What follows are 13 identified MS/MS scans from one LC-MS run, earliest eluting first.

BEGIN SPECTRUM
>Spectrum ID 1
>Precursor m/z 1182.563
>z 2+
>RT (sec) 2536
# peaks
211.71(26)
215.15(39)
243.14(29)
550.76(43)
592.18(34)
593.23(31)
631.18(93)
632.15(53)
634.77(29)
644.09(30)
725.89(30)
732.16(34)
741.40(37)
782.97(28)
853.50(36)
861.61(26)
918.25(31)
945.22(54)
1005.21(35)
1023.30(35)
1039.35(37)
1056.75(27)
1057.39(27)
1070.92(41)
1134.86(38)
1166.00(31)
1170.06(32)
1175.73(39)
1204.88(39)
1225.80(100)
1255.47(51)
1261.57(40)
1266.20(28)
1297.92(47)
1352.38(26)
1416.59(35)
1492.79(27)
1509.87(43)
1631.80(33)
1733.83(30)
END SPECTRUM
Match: LELPQKAPAPSEQNETPEEQE - 0.90
Labelled peaks: 215.15 = a2 | 243.14 = b2 | 631.18 = y5 | 732.16 = y6 | 861.61 = y7 | 1005.21 = y18^2 | 1261.57 = b12 | 1416.59 = y12 | 1733.83 = b16

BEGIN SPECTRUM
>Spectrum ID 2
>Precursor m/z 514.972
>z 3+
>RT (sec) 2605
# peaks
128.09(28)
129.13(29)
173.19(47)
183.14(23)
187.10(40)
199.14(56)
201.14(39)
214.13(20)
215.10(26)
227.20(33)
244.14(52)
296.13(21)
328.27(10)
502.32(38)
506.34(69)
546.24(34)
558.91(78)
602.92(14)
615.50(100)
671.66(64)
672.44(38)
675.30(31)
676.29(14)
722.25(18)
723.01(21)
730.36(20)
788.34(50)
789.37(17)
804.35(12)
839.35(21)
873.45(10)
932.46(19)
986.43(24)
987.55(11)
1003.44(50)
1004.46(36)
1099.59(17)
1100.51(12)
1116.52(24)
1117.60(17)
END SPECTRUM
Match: VTILIAQQREFPK - 0.99
Labelled peaks: 129.13 = y1-18 | 173.19 = a2 | 183.14 = b2-18 | 201.14 = b2 | 214.13 = b4^2 | 244.14 = y2 | 296.13 = b3-18 | 502.32 = y8^2 | 558.91 = y9^2 | 615.50 = y10^2 | 671.66 = y11^2 | 722.25 = y12^2 | 804.35 = y6 | 932.46 = y7 | 986.43 = y8-17 | 987.55 = y8-17 isotope | 1003.44 = y8 | 1004.46 = y8 isotope | 1099.59 = y9-17 | 1100.51 = y9-17 isotope | 1116.52 = y9 | 1117.60 = y9 isotope

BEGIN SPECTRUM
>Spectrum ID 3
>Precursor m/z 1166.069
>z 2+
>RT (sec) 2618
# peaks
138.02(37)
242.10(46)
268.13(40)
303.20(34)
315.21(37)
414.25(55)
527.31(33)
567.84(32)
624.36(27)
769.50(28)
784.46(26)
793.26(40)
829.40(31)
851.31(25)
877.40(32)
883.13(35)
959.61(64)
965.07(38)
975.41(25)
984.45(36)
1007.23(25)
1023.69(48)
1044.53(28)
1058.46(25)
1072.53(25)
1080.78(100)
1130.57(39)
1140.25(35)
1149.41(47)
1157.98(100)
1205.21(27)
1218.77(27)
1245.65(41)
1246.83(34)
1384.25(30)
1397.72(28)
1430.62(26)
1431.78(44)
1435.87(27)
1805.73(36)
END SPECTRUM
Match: ATLQIDQMNADLNAERSNAQK - 0.90
Labelled peaks: 268.13 = b3-18 | 414.25 = b4 | 527.31 = b5 | 624.36 = b6-18 | 959.61 = y17^2 | 1023.69 = y18^2 | 1058.46 = a10 | 1130.57 = y10 | 1157.98 = precursor-17^2 | 1245.65 = y11 | 1246.83 = y11 isotope | 1430.62 = y13

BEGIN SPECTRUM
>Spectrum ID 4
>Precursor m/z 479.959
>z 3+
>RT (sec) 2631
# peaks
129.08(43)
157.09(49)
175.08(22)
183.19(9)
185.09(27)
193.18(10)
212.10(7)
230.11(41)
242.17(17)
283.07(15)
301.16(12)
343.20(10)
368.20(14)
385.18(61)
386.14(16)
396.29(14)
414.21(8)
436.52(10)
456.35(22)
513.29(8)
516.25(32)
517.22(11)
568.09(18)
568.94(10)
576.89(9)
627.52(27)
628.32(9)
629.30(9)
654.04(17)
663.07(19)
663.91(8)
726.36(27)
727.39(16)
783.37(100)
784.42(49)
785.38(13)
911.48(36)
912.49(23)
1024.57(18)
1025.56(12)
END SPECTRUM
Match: LATQLKGPIMPIR - 0.99
Labelled peaks: 157.09 = a2 or y1-18 | 175.08 = y1 | 185.09 = b2 | 193.18 = y3^2 | 368.20 = y3-17 | 385.18 = y3 | 386.14 = y3 isotope | 396.29 = b8-18^2 or b4-18 | 414.21 = b4 | 456.35 = y8^2 | 513.29 = y9^2 | 516.25 = y4 | 517.22 = y4 isotope | 576.89 = y10^2 | 627.52 = y11^2 | 629.30 = y5 | 654.04 = y12-18^2 | 663.07 = y12^2 | 726.36 = y6 | 727.39 = y6 isotope | 783.37 = y7 | 784.42 = y7 isotope | 911.48 = y8 | 912.49 = y8 isotope | 1024.57 = y9 | 1025.56 = y9 isotope

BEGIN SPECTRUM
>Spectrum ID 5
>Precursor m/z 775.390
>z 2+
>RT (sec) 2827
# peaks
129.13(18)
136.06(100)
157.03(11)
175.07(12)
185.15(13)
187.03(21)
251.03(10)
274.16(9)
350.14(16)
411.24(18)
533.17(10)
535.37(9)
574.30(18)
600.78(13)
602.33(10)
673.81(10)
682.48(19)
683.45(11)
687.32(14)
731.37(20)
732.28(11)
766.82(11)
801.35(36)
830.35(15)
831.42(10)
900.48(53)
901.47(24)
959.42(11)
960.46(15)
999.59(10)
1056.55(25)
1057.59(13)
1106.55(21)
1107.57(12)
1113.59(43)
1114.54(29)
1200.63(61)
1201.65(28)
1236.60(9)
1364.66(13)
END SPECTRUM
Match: DAYSGGVVNLYHVR - 0.99
Labelled peaks: 136.06 = immonium Y | 157.03 = y1-18 | 175.07 = y1 | 187.03 = b2 | 274.16 = y2 | 350.14 = b3 | 411.24 = y3 | 533.17 = b6-18 | 574.30 = y4 | 600.78 = y11^2 | 682.48 = y12^2 | 687.32 = y5 | 731.37 = b8-18 | 732.28 = b8-18 isotope | 801.35 = y6 | 900.48 = y7 | 901.47 = y7 isotope | 959.42 = b10-17 | 999.59 = y8 | 1056.55 = y9 | 1057.59 = y9 isotope | 1113.59 = y10 | 1114.54 = y10 isotope | 1200.63 = y11 | 1201.65 = y11 isotope

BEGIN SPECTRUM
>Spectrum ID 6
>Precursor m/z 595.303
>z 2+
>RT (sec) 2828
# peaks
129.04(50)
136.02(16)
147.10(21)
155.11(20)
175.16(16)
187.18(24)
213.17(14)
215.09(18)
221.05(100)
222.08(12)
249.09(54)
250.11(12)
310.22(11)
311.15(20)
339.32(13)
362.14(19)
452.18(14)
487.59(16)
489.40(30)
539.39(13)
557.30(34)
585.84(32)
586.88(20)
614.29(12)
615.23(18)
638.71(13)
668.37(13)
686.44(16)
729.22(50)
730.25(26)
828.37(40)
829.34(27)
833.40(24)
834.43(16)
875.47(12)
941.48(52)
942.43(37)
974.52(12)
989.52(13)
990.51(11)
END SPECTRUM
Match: TFLVNYYNR - 0.99
Labelled peaks: 136.02 = immonium Y | 175.16 = y1 | 221.05 = a2 | 249.09 = b2 | 362.14 = b3 | 452.18 = y3 | 557.30 = b5-18 | 585.84 = precursor-18^2 | 615.23 = y4 | 729.22 = y5 | 730.25 = y5 isotope | 828.37 = y6 | 829.34 = y6 isotope | 941.48 = y7 | 942.43 = y7 isotope

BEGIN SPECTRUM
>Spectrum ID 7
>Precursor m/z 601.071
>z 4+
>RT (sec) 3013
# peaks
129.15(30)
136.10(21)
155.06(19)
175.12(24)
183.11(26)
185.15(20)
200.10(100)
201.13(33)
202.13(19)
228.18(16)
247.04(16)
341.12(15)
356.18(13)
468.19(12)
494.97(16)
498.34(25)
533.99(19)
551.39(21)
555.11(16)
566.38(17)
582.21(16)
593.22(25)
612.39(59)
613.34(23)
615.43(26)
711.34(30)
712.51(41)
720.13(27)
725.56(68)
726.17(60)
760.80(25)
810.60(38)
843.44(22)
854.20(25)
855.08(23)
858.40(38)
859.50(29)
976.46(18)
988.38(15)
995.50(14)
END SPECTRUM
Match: NISNEHSPVDLEAHFVPLVKR - 0.99
Labelled peaks: 175.12 = y1 | 200.10 = a2 | 228.18 = b2 | 356.18 = y6^2 | 498.34 = y8^2 or y4-17 | 533.99 = y9^2 | 612.39 = y5 | 613.34 = y5 isotope | 615.43 = y16^3 | 711.34 = y6 | 712.51 = y12^2 | 725.56 = y19^3 | 810.60 = y14^2 | 854.20 = y15^2 | 858.40 = y7 | 995.50 = y8

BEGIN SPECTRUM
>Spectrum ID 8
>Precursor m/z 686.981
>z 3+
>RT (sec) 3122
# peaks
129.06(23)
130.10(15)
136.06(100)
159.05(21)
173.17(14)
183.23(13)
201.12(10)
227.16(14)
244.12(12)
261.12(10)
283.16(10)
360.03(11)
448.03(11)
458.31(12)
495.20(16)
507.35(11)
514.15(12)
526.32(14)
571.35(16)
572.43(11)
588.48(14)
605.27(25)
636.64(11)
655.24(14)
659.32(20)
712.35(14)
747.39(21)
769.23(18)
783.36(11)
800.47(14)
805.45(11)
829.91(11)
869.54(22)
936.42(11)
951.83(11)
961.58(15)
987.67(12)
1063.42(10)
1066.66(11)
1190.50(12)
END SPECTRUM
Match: TGYSLNSFYDQKEYMGR - 0.99
Labelled peaks: 136.06 = immonium Y | 159.05 = b2 | 514.15 = y8^2 | 526.32 = y4 | 655.24 = y5 | 712.35 = y11^2 | 769.23 = y12^2 | 783.36 = y6 | 869.54 = y14^2

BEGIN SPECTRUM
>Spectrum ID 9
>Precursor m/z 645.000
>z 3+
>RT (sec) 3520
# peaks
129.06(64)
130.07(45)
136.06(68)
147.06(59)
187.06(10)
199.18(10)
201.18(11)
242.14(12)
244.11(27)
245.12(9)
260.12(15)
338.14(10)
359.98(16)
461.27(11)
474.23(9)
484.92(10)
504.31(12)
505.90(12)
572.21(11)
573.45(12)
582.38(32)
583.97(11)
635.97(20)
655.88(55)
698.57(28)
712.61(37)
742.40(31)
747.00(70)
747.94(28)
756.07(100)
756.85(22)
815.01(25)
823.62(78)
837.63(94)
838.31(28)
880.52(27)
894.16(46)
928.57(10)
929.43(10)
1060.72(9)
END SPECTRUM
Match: RYEGGREVSEFLSYLK - 0.99
Labelled peaks: 129.06 = a1 or y1-18 | 136.06 = immonium Y | 147.06 = y1 | 242.14 = y2-18 | 260.12 = y2 | 359.98 = b6^2 | 474.23 = b8^2 | 484.92 = y8-18^2 | 504.31 = b13^3 | 573.45 = b10-18^2 | 582.38 = b10^2 | 655.88 = b11^2 | 712.61 = b12^2 | 747.00 = b13-18^2 | 756.07 = b13^2 | 837.63 = b14^2 | 894.16 = b15^2

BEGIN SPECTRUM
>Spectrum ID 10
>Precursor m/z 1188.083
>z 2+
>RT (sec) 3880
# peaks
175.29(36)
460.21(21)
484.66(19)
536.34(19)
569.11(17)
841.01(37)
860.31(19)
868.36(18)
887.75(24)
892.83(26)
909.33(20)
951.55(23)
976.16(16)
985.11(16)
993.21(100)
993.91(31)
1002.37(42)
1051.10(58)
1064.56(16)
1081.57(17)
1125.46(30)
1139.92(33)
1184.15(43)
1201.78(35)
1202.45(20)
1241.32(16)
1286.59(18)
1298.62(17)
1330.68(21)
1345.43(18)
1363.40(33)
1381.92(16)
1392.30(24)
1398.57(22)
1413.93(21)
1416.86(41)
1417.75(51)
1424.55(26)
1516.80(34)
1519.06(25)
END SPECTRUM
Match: FQDPDSAVVSQHLTNTVFVDR - 0.90
Labelled peaks: 175.29 = y1 | 460.21 = a4 | 536.34 = y4 | 860.31 = b8 | 951.55 = y8 | 993.21 = y18^2 | 1064.56 = y9 | 1201.78 = y10 | 1416.86 = y12 | 1424.55 = b13

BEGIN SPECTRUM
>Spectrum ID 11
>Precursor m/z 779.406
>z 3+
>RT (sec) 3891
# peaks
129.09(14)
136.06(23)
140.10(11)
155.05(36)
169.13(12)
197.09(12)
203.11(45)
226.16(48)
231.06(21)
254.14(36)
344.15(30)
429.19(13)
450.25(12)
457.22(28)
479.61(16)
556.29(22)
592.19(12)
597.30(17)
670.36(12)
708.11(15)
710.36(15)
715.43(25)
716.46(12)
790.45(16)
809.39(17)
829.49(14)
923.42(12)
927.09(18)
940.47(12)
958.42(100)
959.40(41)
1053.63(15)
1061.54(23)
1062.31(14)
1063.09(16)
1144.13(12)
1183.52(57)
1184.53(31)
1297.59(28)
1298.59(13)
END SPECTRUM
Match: TEPGVPVFLVNPQPANGHFSTK - 0.90
Labelled peaks: 129.09 = y1-18 | 203.11 = a2 | 231.06 = b2 | 479.61 = y9^2 | 592.19 = y11^2 | 670.36 = y19^3 | 790.45 = y7 | 809.39 = b8-18 | 927.09 = y17^2 | 940.47 = b9 | 958.42 = y9 | 959.40 = y9 isotope | 1053.63 = y20^2 | 1183.52 = y11 | 1184.53 = y11 isotope | 1297.59 = y12 | 1298.59 = y12 isotope

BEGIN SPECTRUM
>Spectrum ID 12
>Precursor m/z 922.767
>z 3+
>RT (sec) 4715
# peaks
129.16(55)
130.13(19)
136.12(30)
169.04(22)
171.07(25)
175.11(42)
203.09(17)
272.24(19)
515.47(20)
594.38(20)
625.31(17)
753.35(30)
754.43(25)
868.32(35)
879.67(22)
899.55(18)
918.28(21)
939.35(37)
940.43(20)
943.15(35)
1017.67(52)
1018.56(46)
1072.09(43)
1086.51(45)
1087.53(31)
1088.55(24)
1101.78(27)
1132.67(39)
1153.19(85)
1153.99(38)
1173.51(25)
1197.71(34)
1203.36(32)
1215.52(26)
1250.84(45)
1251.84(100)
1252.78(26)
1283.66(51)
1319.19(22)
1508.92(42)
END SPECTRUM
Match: MAGDETQPTRFAFVEFADQSYVTR - 0.90
Labelled peaks: 136.12 = immonium Y | 175.11 = y1 | 203.09 = b2 | 625.31 = y5 | 753.35 = y6 | 868.32 = y7 | 918.28 = y15^2 | 939.35 = y8 | 940.43 = y8 isotope | 1017.67 = y17^2 | 1086.51 = y9 | 1215.52 = y10

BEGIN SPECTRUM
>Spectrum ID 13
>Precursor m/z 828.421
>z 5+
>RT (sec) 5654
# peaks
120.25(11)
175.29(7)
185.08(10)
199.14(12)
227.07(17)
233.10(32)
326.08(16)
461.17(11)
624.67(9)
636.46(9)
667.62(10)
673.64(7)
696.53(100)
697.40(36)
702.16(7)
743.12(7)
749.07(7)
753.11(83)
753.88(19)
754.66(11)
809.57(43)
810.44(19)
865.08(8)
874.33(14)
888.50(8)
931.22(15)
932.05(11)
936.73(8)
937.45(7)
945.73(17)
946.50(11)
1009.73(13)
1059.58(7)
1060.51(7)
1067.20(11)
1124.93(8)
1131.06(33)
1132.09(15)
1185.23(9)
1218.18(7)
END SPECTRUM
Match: FLPEVYPDGFKGHTLSCEEQNELIGSAASIYVALQRR - 0.90
Labelled peaks: 175.29 = y1 | 233.10 = a2 | 624.67 = y11^2 | 696.53 = y13^2 | 753.11 = y14^2 | 809.57 = y15^2 | 874.33 = y16^2 | 888.50 = y7-17 | 931.22 = y17^2 | 1059.58 = y19^2 | 1185.23 = y32^3 | 1218.18 = y33^3

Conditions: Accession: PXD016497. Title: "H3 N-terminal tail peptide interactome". This one is from Xenopus laevis. Recorded for this sample: material: egg extract; extract: biotinylated H3.3 N-terminal tail peptide pull-down, streptavidin beads. Digest: trypsin. Instrument: Orbitrap Fusion (fragmentation by HCD). Fragment masses are of low resolution, good to about 0.5 m/z.